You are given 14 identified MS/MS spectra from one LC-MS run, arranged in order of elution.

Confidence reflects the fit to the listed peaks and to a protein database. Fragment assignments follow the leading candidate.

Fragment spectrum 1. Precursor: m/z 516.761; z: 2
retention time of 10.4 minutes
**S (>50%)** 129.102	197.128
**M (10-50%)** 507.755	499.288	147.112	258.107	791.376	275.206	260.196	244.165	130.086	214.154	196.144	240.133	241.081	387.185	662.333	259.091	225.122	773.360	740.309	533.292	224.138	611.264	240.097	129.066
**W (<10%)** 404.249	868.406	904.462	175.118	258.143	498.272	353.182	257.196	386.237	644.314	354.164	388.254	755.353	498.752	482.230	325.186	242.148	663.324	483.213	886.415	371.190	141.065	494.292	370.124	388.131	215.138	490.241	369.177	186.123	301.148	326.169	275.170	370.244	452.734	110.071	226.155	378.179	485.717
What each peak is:
  147.112 y1 +K
  275.206 y2 +K
  404.249 y3 +E
  533.292 y4 +E
  662.333 y5 +E
  791.376 y6 +E
  904.462 y7 +L
  452.734 y7++
  242.148 b2 +QL
  371.190 b3 +E
  886.415 b7
  129.102 y1-H2O
  130.086 y1-NH3
  257.196 y2-H2O
  386.237 y3-H2O
  258.143 y4-H2O++
  773.360 y6-H2O
  387.185 y6-H2O++
  224.138 b2-H2O
  225.122 b2-NH3
  353.182 b3-H2O
  354.164 b3-NH3
  611.264 b5-H2O
  740.309 b6-H2O
  868.406 b7-H2O
  214.154 a2
  507.755 parent-H2O++
  241.081 internal EE-H2O
  259.091 internal EE
  370.124 internal EEE-H2O
  388.131 internal EEE
Proposed sequence: QLEEEEKK - firm, 99%
Monoisotopic mass: 1031.5135 Da; Backbone bonds with an ion: 7 of 7; Precursor neutral mass: 1031.507 Da

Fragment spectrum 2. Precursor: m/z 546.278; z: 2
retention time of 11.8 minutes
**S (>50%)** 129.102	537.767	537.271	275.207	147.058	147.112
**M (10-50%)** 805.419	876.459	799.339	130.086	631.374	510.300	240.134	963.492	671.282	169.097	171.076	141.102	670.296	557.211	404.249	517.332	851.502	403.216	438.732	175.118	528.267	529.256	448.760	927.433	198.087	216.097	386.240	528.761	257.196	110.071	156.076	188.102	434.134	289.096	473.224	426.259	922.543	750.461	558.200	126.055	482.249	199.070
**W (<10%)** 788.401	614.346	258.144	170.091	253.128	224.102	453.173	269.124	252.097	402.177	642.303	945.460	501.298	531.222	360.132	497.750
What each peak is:
  147.112 y1 +K
  275.207 y2 +K
  404.249 y3 +E
  517.332 y4 +L
  631.374 y5 +N
  805.419 y6 +C[+71.0371]
  403.216 y6++
  876.459 y7 +A
  438.732 y7++
  963.492 y8 +S
  482.249 y8++
  216.097 b2 +QS
  473.224 b8++
  129.102 y1-H2O
  130.086 y1-NH3
  257.196 y2-H2O
  386.240 y3-H2O
  614.346 y5-NH3
  788.401 y6-NH3
  198.087 b2-H2O
  199.070 b2-NH3
  269.124 b3-H2O
  557.211 b5-H2O
  558.200 b5-NH3
  670.296 b6-H2O
  671.282 b6-NH3
  799.339 b7-H2O
  927.433 b8-H2O
  188.102 a2
  537.271 parent-H2O++
  537.767 parent-NH3++
  240.134 internal EK-H2O
  258.144 internal EK
  289.096 internal C[+71.0371]N
  360.132 internal AC[+71.0371]N
  402.177 internal C[+71.0371]NL
  531.222 internal C[+71.0371]NLE
Proposed sequence: QSAC[+71.0371]NLEKK - good, 90%
Precursor neutral mass: 1090.541 Da

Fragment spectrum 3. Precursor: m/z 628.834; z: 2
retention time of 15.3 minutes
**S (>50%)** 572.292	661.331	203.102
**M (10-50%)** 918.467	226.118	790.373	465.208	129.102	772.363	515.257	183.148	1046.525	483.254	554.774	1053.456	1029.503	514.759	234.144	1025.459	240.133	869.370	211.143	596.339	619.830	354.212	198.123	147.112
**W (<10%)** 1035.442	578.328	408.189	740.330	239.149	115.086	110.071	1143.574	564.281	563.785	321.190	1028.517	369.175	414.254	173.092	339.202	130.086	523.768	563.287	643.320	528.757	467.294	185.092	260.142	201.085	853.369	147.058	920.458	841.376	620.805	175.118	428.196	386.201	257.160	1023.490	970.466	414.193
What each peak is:
  147.112 y1 +K
  234.144 y2 +S
  408.189 y3 +C[+71.0371]
  465.208 y4 +G
  564.281 y5 +V
  661.331 y6 +P
  790.373 y7 +E
  918.467 y8 +K
  1046.525 y9 +Q
  523.768 y9++
  1143.574 y10 +P
  572.292 y10++
  211.143 b2 +LP
  339.202 b3 +Q
  467.294 b4 +K
  596.339 b5 +E
  129.102 y1-H2O
  130.086 y1-NH3
  643.320 y6-H2O
  772.363 y7-H2O
  1028.517 y9-H2O
  1029.503 y9-NH3
  514.759 y9-H2O++
  515.257 y9-NH3++
  563.287 y10-H2O++
  321.190 b3-H2O
  578.328 b5-H2O
  183.148 a2
  619.830 parent-H2O++
  198.123 internal PQ-CO
  226.118 internal PQ
  257.160 internal QK
  354.212 internal PQK
  386.201 internal QKE
  428.196 internal PVGC[+71.0371]
  483.254 internal PQKE
  563.785 y10-H2O++ M+1
Proposed sequence: LPQKEPVGC[+71.0371]SK - good, 90%
Precursor neutral mass: 1255.653 Da

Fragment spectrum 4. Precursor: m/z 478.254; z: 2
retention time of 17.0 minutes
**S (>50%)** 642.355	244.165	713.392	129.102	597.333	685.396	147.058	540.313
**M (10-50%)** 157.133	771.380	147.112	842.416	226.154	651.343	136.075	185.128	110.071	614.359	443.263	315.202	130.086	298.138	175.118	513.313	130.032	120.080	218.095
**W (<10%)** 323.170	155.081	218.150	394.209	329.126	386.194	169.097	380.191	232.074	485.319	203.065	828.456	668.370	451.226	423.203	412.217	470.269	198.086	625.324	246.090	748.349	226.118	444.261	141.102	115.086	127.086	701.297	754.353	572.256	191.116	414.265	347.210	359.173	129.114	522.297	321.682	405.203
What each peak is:
  147.112 y1 +K
  218.150 y2 +A
  443.263 y4 +PQ
  540.313 y5 +P
  597.333 y6 +G
  771.380 y7 +C[+71.0371]
  386.194 y7++
  842.416 y8 +A
  185.128 b2 +IA
  359.173 b3 +C[+71.0371]
  129.102 y1-H2O
  130.086 y1-NH3
  754.353 y7-NH3
  157.133 a2
  323.170 internal PPQ
  329.126 internal C[+71.0371]GP
  380.191 internal GPPQ
  394.209 internal PPQA
Proposed sequence: IAC[+71.0371]GPPQAK - good, 90%
Precursor neutral mass: 954.493 Da
Apparently also in the isolation window: RLGSVEAPK [z=2] - y2 244.165, y3 315.202, b5 513.313, b6 642.355, b7 713.392

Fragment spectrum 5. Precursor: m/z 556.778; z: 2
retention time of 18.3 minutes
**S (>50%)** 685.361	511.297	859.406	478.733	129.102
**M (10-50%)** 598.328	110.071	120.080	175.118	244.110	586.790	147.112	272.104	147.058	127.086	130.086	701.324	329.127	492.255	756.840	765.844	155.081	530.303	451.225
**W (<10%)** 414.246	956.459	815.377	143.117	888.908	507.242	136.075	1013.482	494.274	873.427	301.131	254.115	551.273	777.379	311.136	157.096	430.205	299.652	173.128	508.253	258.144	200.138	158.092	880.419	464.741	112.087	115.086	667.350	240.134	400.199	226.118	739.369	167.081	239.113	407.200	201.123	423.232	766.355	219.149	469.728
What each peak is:
  175.118 y1 +R
  414.246 y4 +PAA
  511.297 y5 +P
  598.328 y6 +S
  685.361 y7 +S
  859.406 y8 +C[+71.0371]
  430.205 y8++
  956.459 y9 +P
  478.733 y9++
  1013.482 y10 +G
  507.242 y10++
  157.096 b2 +VG
  158.092 y1-NH3
  494.274 y5-NH3
  667.350 y7-H2O
  469.728 y9-H2O++
  129.102 a2
  127.086 internal GP-CO
  155.081 internal GP
  240.134 internal PAA
  244.110 internal PC[+71.0371]-CO
  272.104 internal PC[+71.0371]
  329.127 internal GPC[+71.0371]
  112.087 R-NH3 immonium
Proposed sequence: VGPC[+71.0371]SSPPAAR - good, 90%
Precursor neutral mass: 1111.541 Da

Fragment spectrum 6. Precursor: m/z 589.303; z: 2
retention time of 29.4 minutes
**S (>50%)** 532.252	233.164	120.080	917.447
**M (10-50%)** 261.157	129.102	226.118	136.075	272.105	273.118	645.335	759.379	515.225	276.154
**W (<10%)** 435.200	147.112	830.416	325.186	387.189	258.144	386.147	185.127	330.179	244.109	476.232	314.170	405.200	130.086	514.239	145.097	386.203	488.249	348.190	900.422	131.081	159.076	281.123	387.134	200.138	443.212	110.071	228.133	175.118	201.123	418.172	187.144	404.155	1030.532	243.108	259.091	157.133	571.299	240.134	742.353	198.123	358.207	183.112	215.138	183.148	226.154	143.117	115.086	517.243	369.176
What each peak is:
  147.112 y1 +K
  435.200 y3 +C[+71.0371]N
  532.252 y4 +P
  645.335 y5 +L
  759.379 y6 +N
  830.416 y7 +A
  1030.532 y9 +IS
  261.157 b2 +FI
  348.190 b3 +S
  917.447 b8
  129.102 y1-H2O
  130.086 y1-NH3
  418.172 y3-NH3
  514.239 y4-H2O
  515.225 y4-NH3
  742.353 y6-NH3
  330.179 b3-H2O
  900.422 b8-NH3
  233.164 a2
  131.081 internal SA-CO
  159.076 internal SA
  183.112 internal IS-H2O
  200.138 internal NL-CO
  201.123 internal IS
  228.133 internal NL
  244.109 internal PC[+71.0371]-CO
  272.105 internal PC[+71.0371]
  273.118 internal SAN
  325.186 internal NLP
  386.147 internal PC[+71.0371]N
  386.203 internal ISAN
  120.080 F immonium
Proposed sequence: FISANLPC[+71.0371]NK - good, 90%
Precursor neutral mass: 1176.591 Da

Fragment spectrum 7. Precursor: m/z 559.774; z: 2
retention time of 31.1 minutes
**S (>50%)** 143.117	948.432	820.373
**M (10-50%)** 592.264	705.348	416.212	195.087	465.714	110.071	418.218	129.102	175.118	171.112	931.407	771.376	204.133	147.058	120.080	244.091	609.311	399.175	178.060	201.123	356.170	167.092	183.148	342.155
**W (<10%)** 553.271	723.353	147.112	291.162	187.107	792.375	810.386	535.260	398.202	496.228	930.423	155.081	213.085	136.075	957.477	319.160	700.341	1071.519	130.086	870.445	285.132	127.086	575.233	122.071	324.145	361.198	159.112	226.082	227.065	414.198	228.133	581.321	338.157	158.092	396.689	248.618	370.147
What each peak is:
  175.118 y1 +R
  361.198 y2 +W
  418.218 y3 +G
  592.264 y4 +C[+71.0371]
  705.348 y5 +L
  820.373 y6 +D
  948.432 y7 +Q
  171.112 b2 +AV
  414.198 b4 +QD
  158.092 y1-NH3
  575.233 y4-NH3
  930.423 y7-H2O
  931.407 y7-NH3
  465.714 y7-H2O++
  143.117 a2
  228.133 internal VQ
  244.091 internal QD
Proposed sequence: AVQDLC[+71.0371]GWR - good, 90%
Precursor neutral mass: 1117.533 Da
Apparently also in the isolation window: GHFGPINSVAFHPDGK [z=3] - y1 147.112, b2 195.087, y2 204.133, y3 319.160, b3 342.155, b4 399.175, y4 416.212, b5 496.228, y5 553.271, b6 609.311, y6 700.341, b7 723.353, y7 771.376, b8 810.386, y8 870.445, y9 957.477, y10 1071.519

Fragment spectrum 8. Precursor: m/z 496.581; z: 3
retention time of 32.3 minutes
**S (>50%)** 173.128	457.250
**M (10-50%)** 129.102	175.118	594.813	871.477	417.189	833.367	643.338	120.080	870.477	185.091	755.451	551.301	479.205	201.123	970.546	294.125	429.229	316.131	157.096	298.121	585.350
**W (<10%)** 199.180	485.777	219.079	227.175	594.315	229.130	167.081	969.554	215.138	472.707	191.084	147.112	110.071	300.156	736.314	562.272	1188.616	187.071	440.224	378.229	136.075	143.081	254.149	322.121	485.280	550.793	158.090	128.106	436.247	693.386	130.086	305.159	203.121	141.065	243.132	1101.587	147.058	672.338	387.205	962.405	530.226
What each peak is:
  175.118 y1 +R
  562.272 y4 +SHY
  736.314 y5 +C[+71.0371]
  833.367 y6 +P
  417.189 y6++
  962.405 y7 +E
  187.071 b2 +AD
  300.156 b3 +L
  158.090 y1-NH3
  472.707 y7-H2O++
  110.071 H immonium
  136.075 Y immonium
Proposed sequence: ADLLLEPC[+71.0371]SHYR - good, 90%
Precursor neutral mass: 1486.721 Da

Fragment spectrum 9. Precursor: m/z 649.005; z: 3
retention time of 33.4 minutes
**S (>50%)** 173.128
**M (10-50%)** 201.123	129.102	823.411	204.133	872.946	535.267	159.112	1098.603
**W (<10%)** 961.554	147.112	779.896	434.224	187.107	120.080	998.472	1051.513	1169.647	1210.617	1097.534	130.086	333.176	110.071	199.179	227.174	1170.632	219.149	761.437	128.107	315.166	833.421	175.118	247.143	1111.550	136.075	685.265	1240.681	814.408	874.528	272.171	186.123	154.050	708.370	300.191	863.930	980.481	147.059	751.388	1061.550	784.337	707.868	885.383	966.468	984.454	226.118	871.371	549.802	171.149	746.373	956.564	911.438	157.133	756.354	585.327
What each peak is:
  147.112 y1 +K
  204.133 y2 +G
  333.176 y3 +E
  434.224 y4 +T
  535.267 y5 +T
  761.437 y7 +LI
  874.528 y8 +L
  961.554 y9 +S
  1098.603 y10 +H
  1169.647 y11 +A
  585.327 y11++
  1240.681 y12 +A
  707.868 y13++ +C[+71.0371]
  751.388 y14++ +S
  779.896 y15++ +G
  823.411 y16++ +S
  872.946 y17++ +V
  201.123 b2 +TV
  300.191 b3 +V
  984.454 b10
  129.102 y1-H2O
  130.086 y1-NH3
  186.123 y2-H2O
  187.107 y2-NH3
  315.166 y3-H2O
  814.408 y16-H2O++
  173.128 a2
  199.179 internal LL-CO
  227.174 internal LL
  110.071 H immonium
  708.370 y13++ M+1
Proposed sequence: TVVSGSC[+71.0371]AAHSLLITTEGK - good, 90%
Precursor neutral mass: 1943.993 Da

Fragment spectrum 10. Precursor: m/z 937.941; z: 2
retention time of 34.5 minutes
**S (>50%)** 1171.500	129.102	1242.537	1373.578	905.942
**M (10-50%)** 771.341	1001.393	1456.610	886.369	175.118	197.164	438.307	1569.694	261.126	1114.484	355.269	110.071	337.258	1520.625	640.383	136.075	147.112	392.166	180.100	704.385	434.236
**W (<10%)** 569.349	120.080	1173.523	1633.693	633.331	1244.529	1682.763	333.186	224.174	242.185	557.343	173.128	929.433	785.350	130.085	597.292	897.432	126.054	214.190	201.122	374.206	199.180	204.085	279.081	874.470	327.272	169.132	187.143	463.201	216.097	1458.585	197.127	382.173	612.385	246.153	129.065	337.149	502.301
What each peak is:
  175.118 y1 +R
  246.153 y2 +A
  333.186 y3 +S
  434.236 y4 +T
  597.292 y5 +Y
  771.341 y6 +C[+71.0371]
  886.369 y7 +D
  1001.393 y8 +D
  1114.484 y9 +I
  1171.500 y10 +G
  1242.537 y11 +A
  1373.578 y12 +M
  1520.625 y13 +M[+15.9949]
  1633.693 y14 +L
  242.185 b2 +KL
  355.269 b3 +L
  502.301 b4 +M[+15.9949]
  704.385 b6 +MA
  1456.610 y13-CH4SO
  1569.694 y14-CH4SO
  224.174 b2-H2O
  337.258 b3-H2O
  438.307 b4-CH4SO
  569.349 b5-CH4SO
  640.383 b6-CH4SO
  1682.763 b15-H2O
  214.190 a2
  327.272 a3
  905.942 parent-CH4SO++
  929.433 parent-NH3++
  129.065 internal AG
  261.126 internal LM[+15.9949]
  279.081 internal M[+15.9949]M
  392.166 internal LM[+15.9949]M
  463.201 internal LM[+15.9949]MA
  136.075 Y immonium
Proposed sequence: KLLM[+15.9949]MAGIDDC[+71.0371]YTSAR - good, 90%
Precursor neutral mass: 1873.867 Da

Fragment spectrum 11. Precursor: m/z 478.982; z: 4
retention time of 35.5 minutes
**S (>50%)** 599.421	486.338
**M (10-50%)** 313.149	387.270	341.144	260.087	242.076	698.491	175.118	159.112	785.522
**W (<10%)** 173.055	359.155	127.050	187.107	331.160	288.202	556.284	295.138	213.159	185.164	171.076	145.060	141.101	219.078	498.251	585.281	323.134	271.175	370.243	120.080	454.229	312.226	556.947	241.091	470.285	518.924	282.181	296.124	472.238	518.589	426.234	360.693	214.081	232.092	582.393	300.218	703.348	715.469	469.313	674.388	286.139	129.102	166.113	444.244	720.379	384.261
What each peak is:
  175.118 y1 +R
  166.113 y2++ +R
  720.379 y5 +PYE
  360.693 y5++
  498.251 y8++ +GFA
  585.281 y9++ +C[+71.0371]
  518.589 y12+++ +REV
  556.284 y13+++ +I
  703.348 y5-NH3
  219.078 a2
  120.080 F immonium
  518.924 y12+++ M+1
Proposed sequence: DMIREVC[+71.0371]GFAPYERR - good, 90%
Precursor neutral mass: 1911.899 Da
Apparently also in the isolation window: GDSVIVVLR [z=2] - b2 173.055, b3 260.087, y2 288.202, b4 359.155, y3 387.270, b5 472.238, y4 486.338, y5 599.421, y6 698.491, y7 785.522

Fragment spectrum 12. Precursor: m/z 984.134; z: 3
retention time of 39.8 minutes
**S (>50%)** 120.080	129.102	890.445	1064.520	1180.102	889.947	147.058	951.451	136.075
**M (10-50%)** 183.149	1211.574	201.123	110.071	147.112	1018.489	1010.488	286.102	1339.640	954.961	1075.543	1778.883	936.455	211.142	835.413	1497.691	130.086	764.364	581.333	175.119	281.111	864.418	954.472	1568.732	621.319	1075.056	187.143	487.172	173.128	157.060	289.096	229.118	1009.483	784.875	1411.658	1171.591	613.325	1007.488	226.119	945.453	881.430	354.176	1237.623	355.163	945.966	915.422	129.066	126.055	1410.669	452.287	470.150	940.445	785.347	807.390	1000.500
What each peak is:
  147.112 y1 +K
  354.176 y5++
  764.364 y6 +G
  835.413 y7 +A
  936.455 y8 +T
  1007.488 y9 +A
  1064.520 y10 +G
  1211.574 y11 +F
  1339.640 y12 +Q
  1410.669 y13 +A
  1497.691 y14 +S
  1568.732 y15 +A
  784.875 y15++
  1778.883 y17 +PI
  889.947 y17++
  954.472 y18++ +E
  1018.489 y19++ +Q
  1075.056 y20++ +L
  1180.102 y22++ +PL
  915.422 b8
  129.102 y1-H2O
  130.086 y1-NH3
  881.430 y17-NH3++
  945.453 y18-H2O++
  945.966 y18-NH3++
  1009.483 y19-H2O++
  1171.591 y22-NH3++
  157.060 b2-H2O
  286.102 b3-H2O
  129.066 internal GA
  183.149 internal PL-CO
  211.142 internal PL
  289.096 internal C[+71.0371]N
  355.163 internal QEP
  452.287 internal PLLQ
  120.080 F immonium
  890.445 y17++ M+1
Proposed sequence: SSEC[+71.0371]NPLLQEPIASAQFGATAGTEC[+71.0371]RK - good, 90%
Precursor neutral mass: 2949.380 Da

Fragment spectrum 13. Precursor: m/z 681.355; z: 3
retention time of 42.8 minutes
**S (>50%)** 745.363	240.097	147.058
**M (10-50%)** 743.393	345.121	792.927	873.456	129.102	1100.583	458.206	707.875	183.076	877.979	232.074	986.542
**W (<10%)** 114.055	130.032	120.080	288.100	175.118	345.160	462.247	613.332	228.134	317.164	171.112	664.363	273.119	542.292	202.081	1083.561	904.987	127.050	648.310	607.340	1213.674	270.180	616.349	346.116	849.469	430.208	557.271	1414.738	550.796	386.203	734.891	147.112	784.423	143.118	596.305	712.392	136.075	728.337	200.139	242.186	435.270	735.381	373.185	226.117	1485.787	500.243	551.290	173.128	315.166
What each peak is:
  175.118 y1 +R
  462.247 y3 +C[+71.0371]L
  648.310 y5 +GE
  745.363 y6 +P
  373.185 y6++
  873.456 y7 +K
  986.542 y8 +L
  1100.583 y9 +N
  550.796 y9++
  1213.674 y10 +L
  607.340 y10++
  664.363 y11++ +N
  1414.738 y12 +S
  707.875 y12++
  1485.787 y13 +A
  743.393 y13++
  792.927 y14++ +V
  849.469 y15++ +L
  877.979 y16++ +G
  114.055 b1 +[+42.0106]-A
  288.100 b2 +C[+71.0371]
  345.121 b3 +G
  458.206 b4 +L
  557.271 b5 +V
  728.337 y6-NH3
  1083.561 y9-NH3
  430.208 a4
  143.118 internal GL-CO
  171.112 internal GL
  200.139 internal NL-CO
  202.081 internal SN
  228.134 internal NL
  232.074 internal C[+71.0371]G
  242.186 internal LK
  270.180 internal GLV
  273.119 internal ASN
  315.166 internal SNL
  345.160 internal C[+71.0371]GL
  386.203 internal ASNL
Proposed sequence: [+42.0106]-AC[+71.0371]GLVASNLNLKPGEC[+71.0371]LR - good, 90%
Precursor neutral mass: 2041.043 Da

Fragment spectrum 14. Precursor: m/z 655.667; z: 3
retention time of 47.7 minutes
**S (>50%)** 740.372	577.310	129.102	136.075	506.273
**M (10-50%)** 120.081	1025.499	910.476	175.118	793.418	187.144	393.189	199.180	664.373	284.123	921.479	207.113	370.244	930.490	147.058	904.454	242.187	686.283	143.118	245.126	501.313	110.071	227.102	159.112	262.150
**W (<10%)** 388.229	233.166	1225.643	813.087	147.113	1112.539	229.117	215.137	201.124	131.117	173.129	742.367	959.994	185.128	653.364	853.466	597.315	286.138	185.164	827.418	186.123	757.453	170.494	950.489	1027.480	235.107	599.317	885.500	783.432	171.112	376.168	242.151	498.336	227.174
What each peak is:
  175.118 y1 +R
  262.150 y2 +S
  393.189 y3 +M
  506.273 y4 +L
  577.310 y5 +A
  740.372 y6 +Y
  853.466 y7 +L
  910.476 y8 +G
  1025.499 y9 +D
  242.187 b2 +LK
  370.244 b3 +Q
  653.364 b6 +PAD
  827.418 b7 +C[+71.0371]
  1112.539 b10 +LDG
  245.126 y2-NH3
  376.168 y3-NH3
  143.118 internal GL-CO
  171.112 internal GL
  185.128 internal AL
  201.124 internal LD-CO
  207.113 internal YA-CO
  229.117 internal LD
  235.107 internal YA
  284.123 internal PAD
  286.138 internal LDG
  686.283 internal PADC[+71.0371]LD
  136.075 Y immonium
Proposed sequence: LKQPADC[+71.0371]LDGLYALMSR - good, 90%
Precursor neutral mass: 1963.979 Da

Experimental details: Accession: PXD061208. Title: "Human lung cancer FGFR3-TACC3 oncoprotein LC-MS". Origin (species): Homo sapiens. Recorded for this sample: strain: A549; material: cell lysate immunoprecipitate; genotype: FGFR3 overexpression; extract: anti-FLAG immunoprecipitation. Digestion protease: trypsin. The measurements used Orbitrap Exploris 480 as the mass spectrometer and HCD for fragmentation.